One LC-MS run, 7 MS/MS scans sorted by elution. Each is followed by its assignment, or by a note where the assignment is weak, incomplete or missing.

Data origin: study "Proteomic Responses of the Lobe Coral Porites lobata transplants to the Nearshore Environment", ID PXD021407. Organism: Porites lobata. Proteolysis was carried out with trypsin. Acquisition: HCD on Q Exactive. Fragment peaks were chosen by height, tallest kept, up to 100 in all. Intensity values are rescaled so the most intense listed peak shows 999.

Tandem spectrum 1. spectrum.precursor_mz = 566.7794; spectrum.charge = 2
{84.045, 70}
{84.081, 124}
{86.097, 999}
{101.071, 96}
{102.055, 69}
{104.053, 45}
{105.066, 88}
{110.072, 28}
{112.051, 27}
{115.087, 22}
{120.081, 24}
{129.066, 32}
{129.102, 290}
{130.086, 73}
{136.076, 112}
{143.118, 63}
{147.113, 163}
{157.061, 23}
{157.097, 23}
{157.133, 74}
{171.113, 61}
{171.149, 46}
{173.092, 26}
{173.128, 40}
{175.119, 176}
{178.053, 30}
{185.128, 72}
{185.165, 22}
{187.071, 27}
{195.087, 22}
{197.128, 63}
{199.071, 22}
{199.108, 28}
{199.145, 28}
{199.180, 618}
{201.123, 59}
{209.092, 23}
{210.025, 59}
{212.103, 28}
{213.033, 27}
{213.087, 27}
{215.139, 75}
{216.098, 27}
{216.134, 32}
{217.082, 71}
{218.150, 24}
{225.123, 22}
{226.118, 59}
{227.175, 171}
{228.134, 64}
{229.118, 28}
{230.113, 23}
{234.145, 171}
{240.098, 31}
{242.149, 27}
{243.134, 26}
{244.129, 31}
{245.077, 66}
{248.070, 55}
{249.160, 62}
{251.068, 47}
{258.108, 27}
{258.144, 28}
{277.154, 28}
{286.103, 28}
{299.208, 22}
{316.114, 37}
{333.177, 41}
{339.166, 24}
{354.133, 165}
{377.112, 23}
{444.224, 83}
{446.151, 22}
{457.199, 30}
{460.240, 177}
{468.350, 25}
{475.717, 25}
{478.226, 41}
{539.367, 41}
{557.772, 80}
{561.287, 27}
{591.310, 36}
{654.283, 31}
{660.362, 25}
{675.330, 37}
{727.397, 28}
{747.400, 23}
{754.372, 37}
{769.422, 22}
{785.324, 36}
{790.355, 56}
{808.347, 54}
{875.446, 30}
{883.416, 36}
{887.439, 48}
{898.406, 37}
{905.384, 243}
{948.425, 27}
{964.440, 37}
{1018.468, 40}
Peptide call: LLDDNTPESK with an M+1 precursor (prob. 99%)
Protein: Methyltransferase type 11 domain-containing protein (PLOB_00034448, A0ABN8P5Z5)
Peaks accounted for: 84.045: immonium E-H2O | 84.081: immonium K-NH3 | 86.097: immonium L/I | 102.055: immonium E | 129.102: y1-H2O | 130.086: y1-NH3 | 147.113: y1 | 171.113: TP-CO internal | 199.071: ES-H2O internal | 199.108: TP internal | 199.180: a2 | 201.123: LD-CO internal | 216.098: NT internal | 216.134: y2-H2O | 217.082: ES internal | 227.175: b2 | 229.118: LD internal | 234.145: y2 | 446.151: DDNT internal | 460.240: y4 | 557.772: parent-NH3^2 | 561.287: y5 | 675.330: y6 | 790.355: y7 | 898.406: b8 | 905.384: y8 | 1018.468: y9

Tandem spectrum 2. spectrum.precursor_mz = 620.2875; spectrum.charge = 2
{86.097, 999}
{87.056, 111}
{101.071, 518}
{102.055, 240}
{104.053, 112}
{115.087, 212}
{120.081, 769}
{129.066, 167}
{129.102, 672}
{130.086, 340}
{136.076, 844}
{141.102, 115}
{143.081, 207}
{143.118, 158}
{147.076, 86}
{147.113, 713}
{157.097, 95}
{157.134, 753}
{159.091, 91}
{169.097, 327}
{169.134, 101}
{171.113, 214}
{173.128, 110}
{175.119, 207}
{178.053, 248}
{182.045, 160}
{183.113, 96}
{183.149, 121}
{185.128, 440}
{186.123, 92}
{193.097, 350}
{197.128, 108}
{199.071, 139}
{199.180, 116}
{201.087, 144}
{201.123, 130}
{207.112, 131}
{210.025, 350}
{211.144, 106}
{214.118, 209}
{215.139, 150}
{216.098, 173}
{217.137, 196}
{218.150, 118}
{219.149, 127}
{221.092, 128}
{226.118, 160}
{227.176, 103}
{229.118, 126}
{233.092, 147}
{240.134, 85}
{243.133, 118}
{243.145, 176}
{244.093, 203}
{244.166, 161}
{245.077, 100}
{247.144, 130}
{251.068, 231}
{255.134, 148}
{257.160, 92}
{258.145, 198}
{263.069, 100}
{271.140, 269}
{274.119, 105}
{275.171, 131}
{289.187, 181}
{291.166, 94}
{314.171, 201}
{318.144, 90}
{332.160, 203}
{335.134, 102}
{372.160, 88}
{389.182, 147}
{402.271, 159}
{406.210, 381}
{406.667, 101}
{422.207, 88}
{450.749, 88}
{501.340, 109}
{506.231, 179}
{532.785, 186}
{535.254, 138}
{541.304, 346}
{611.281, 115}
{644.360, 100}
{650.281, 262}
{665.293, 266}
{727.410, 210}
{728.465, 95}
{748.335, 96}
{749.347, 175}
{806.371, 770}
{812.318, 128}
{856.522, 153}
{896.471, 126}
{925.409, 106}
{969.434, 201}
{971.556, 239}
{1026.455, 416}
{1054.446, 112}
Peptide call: AIELM(+15.99)GGEMGSK with an M+1 precursor (prob. 75%)
Peaks accounted for: 86.097: immonium L/I | 102.055: immonium E | 104.053: immonium M | 129.102: y1-H2O | 130.086: y1-NH3 | 147.113: y1 | 157.134: a2 | 185.128: b2 | 244.093: GGE internal | 291.166: y3 | 314.171: b3 | 406.667: y8^2 | 422.207: y4 | 611.281: parent-NH3^2 | 665.293: y7 | 925.409: y9 | 1054.446: y10

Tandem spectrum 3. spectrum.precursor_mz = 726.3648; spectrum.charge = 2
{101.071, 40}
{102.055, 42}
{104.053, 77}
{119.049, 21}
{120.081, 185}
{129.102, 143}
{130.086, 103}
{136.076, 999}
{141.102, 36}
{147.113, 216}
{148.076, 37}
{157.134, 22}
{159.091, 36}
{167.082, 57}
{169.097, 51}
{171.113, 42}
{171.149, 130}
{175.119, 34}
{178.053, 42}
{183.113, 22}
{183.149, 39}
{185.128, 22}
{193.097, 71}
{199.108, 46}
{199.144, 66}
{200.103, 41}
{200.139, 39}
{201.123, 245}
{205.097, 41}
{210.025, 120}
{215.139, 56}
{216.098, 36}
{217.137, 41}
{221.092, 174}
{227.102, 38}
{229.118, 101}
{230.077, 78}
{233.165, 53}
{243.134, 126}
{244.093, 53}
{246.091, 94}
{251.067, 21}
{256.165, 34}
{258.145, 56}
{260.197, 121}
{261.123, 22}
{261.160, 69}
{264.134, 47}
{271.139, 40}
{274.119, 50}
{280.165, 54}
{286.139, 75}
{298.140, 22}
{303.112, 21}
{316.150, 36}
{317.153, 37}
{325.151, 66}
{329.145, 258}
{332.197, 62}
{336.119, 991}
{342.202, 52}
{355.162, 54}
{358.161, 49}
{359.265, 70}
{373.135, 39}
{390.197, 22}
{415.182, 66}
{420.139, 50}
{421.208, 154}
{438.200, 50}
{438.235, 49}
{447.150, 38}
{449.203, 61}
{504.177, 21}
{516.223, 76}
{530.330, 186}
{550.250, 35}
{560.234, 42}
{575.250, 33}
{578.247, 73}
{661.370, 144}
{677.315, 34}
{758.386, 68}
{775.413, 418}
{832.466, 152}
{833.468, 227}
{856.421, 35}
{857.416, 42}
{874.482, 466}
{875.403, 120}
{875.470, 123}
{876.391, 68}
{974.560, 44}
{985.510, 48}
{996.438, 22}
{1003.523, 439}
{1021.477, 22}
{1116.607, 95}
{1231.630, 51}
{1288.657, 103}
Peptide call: YGDLEVNMGNVLK (prob. 99%)
Protein: Phosphatidylethanolamine-binding protein (PLOB_00002751, A0ABN8N6D7)
Peaks accounted for: 102.055: immonium E | 104.053: immonium M | 129.102: y1-H2O | 130.086: y1-NH3 | 136.076: immonium Y | 147.113: y1 | 193.097: a2 | 201.123: DL-CO internal | 215.139: LE-CO internal | 221.092: b2 | 229.118: DL internal | 243.134: LE internal | 246.091: NM internal | 260.197: y2 | 271.139: GNV internal | 286.139: GDL internal | 303.112: NMG internal | 336.119: b3 | 342.202: LEV internal | 358.161: DLE internal | 359.265: y3 | 415.182: GDLE internal | 421.208: a4 | 449.203: b4 | 530.330: y5 | 550.250: a5 | 560.234: b5-H2O | 578.247: b5 | 661.370: y6 | 677.315: b6 | 758.386: y7-NH3 | 775.413: y7 | 874.482: y8 | 985.510: y9-H2O | 1003.523: y9 | 1116.607: y10 | 1231.630: y11 | 1288.657: y12

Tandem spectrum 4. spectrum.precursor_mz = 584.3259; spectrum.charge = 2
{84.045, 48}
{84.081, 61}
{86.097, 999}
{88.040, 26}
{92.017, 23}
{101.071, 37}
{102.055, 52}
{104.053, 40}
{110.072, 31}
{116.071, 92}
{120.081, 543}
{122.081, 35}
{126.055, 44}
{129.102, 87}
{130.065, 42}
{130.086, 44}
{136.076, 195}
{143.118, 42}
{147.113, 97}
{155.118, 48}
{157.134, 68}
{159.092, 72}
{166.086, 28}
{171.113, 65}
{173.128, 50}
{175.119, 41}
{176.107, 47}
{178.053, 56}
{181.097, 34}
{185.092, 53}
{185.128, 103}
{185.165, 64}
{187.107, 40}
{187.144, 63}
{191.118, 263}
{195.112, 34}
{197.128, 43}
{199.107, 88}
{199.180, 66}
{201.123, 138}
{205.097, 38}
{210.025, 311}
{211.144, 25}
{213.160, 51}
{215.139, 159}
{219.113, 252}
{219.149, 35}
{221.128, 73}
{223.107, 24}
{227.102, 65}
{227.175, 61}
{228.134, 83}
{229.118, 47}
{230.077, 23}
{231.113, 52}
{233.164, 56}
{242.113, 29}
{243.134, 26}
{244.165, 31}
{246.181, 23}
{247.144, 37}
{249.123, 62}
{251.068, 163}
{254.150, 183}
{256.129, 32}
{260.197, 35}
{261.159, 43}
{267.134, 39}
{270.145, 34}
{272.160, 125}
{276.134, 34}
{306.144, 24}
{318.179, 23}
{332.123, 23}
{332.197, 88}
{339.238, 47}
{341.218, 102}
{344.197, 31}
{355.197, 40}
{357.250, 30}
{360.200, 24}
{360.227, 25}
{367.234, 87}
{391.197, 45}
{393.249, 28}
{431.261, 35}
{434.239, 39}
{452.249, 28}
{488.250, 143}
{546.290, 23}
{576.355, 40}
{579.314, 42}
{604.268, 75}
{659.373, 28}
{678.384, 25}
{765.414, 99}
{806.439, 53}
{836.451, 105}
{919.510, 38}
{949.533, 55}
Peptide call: AFLASVADFVK (prob. 95%)
Protein: Glycosyl transferase family 1 domain-containing protein (PLOB_00045706, A0ABN8N6B5)
Peaks accounted for: 84.081: immonium K-NH3 | 86.097: immonium L/I | 88.040: immonium D | 120.081: immonium F | 129.102: y1-H2O | 130.086: y1-NH3 | 147.113: y1 | 191.118: a2 | 219.113: b2 | 246.181: y2 | 254.150: LAS-H2O internal | 272.160: LAS internal | 332.197: b3 | 393.249: y3 | 579.314: y5 | 678.384: y6 | 765.414: y7 | 836.451: y8 | 949.533: y9

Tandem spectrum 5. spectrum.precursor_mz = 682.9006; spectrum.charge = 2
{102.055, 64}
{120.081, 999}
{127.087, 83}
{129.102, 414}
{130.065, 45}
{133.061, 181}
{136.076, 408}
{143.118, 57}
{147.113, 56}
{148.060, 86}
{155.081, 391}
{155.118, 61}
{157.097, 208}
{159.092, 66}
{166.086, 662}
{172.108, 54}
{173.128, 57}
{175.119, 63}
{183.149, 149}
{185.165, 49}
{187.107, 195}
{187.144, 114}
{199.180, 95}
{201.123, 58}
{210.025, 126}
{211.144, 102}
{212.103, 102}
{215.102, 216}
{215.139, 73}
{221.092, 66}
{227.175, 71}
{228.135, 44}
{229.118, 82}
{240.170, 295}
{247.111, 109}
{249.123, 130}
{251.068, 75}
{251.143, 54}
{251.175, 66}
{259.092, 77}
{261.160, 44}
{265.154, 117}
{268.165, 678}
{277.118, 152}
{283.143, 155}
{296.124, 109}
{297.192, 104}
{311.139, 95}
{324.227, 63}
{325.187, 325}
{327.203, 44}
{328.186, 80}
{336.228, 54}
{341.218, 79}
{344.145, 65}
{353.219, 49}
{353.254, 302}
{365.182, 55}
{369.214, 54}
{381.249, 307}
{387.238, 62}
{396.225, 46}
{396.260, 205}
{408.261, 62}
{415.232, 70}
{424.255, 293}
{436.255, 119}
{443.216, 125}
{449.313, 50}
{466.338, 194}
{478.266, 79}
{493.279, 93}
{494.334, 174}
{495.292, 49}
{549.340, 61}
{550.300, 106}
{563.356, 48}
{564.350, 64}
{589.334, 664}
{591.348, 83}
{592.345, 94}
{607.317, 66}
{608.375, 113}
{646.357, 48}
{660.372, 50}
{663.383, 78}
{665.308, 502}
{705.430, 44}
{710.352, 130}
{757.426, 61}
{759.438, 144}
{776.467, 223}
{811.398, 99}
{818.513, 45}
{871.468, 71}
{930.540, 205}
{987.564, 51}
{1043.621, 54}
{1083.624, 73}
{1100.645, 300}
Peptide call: GPIIINPAPGIGVF (prob. 99%)
Protein: ZP domain-containing protein (PLOB_00014560, A0ABN8R3V8)
Peaks accounted for: 120.081: immonium F | 127.087: a2 | 129.102: GV-CO internal | 155.081: b2 | 157.097: GV internal | 166.086: y1 | 183.149: PI-CO internal | 199.180: II-CO internal | 211.144: PI internal | 212.103: NP internal | 227.175: II internal | 228.135: IN internal | 240.170: a3 | 265.154: y2 | 268.165: b3 | 324.227: PII internal | 325.187: INP internal | 327.203: GIGV internal | 341.218: IIN internal | 353.254: a4 | 381.249: b4 | 396.225: INPA internal | 424.255: PGIGV internal | 436.255: PAPGI internal | 466.338: a5 | 493.279: PAPGIG internal | 494.334: b5 | 589.334: y6 | 591.348: b6-NH3 | 608.375: b6 | 660.372: y7 | 705.430: b7 | 757.426: y8 | 759.438: b8-NH3 | 776.467: b8 | 871.468: y9 | 930.540: b10 | 1043.621: b11 | 1083.624: b12-NH3 | 1100.645: b12

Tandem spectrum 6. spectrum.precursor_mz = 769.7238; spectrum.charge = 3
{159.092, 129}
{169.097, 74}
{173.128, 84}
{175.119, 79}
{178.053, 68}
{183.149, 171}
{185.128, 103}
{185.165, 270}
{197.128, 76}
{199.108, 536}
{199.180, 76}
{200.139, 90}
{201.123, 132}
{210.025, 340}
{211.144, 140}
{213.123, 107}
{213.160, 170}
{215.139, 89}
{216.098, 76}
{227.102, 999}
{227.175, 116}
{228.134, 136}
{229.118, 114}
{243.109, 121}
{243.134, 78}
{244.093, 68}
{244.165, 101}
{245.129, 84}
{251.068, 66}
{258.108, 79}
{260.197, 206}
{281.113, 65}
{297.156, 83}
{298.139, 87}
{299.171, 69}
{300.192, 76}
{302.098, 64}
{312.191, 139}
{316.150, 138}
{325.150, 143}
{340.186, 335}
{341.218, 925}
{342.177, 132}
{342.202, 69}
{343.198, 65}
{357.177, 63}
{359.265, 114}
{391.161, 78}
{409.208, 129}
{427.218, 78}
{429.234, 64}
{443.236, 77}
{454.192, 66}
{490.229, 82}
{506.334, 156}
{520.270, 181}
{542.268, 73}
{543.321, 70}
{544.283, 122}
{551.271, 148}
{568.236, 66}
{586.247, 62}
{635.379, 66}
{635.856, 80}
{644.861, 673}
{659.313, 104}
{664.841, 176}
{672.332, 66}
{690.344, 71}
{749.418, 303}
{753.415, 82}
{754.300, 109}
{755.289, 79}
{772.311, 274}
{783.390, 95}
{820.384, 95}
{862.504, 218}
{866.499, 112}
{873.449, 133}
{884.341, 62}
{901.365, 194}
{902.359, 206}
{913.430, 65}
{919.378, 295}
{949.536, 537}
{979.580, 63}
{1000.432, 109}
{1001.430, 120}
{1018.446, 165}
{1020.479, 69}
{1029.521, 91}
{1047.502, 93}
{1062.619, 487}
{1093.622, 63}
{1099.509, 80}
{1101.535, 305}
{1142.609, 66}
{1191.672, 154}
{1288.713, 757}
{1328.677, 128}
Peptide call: QNVEDEGFVPELSLNEFVIK with an M+1 precursor (prob. 99%)
Protein: Uncharacterized protein (PLOB_00034786, A0ABN8P1X6)
Peaks accounted for: 243.109: b2 | 260.197: y2 | 302.098: DEG internal | 325.150: b3-NH3 | 340.186: PEL internal | 342.177: b3 | 357.177: LNE internal | 359.265: y3 | 391.161: NEF internal | 427.218: PELS internal | 454.192: b4-NH3 | 490.229: NEFV internal | 506.334: y4 | 568.236: b5-H2O | 586.247: b5 | 635.379: y5 | 635.856: y11-H2O^2 | 644.861: y11^2 | 749.418: y6 | 754.300: b7-H2O | 755.289: b7-NH3 | 772.311: b7 | 862.504: y7 | 901.365: b8-H2O | 902.359: b8-NH3 | 919.378: b8 | 949.536: y8 | 1000.432: b9-H2O | 1001.430: b9-NH3 | 1018.446: b9 | 1062.619: y9 | 1191.672: y10 | 1288.713: y11

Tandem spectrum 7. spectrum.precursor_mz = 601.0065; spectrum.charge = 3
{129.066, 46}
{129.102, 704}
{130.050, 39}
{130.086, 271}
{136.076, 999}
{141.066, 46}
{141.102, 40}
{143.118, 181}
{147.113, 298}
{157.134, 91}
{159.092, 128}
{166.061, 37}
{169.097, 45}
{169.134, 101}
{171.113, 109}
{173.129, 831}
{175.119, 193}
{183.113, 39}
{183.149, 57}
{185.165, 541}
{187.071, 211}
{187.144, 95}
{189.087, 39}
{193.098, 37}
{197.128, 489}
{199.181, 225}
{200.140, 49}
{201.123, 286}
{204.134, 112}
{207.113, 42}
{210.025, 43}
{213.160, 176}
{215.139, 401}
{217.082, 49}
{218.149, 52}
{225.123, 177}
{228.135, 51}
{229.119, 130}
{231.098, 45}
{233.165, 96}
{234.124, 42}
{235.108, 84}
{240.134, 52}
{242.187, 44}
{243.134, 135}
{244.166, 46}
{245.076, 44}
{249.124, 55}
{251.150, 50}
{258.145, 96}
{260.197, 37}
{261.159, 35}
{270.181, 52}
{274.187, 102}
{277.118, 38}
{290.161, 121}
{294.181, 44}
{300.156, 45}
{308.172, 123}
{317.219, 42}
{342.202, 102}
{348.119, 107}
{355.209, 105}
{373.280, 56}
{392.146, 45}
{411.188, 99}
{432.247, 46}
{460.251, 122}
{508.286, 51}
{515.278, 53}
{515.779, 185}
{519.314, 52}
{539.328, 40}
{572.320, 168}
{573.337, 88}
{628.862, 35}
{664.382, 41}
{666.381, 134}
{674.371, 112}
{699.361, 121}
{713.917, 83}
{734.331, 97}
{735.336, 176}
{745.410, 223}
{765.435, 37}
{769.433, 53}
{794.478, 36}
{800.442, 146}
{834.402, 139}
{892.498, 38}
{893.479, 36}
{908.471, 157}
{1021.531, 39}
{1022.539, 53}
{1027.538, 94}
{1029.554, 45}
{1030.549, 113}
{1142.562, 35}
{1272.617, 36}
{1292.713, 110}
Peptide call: TVGIHPTVSEIFTTLGK with an M+1 precursor (prob. 90%)
Protein: Thioredoxin-disulfide reductase (PLOB_00001732, A0ABN8Q396)
Peaks accounted for: 129.102: y1-H2O | 130.086: y1-NH3 | 147.113: y1 | 173.129: a2 | 183.113: b2-H2O | 201.123: b2 | 204.134: y2 | 240.134: b3-H2O | 258.145: b3 | 270.181: VGI internal | 308.172: GIH internal | 317.219: y3 | 508.286: b5 | 519.314: y5 | 666.381: y6 | 800.442: y15^2 | 1021.531: b10 | 1022.539: b10+i | 1292.713: y12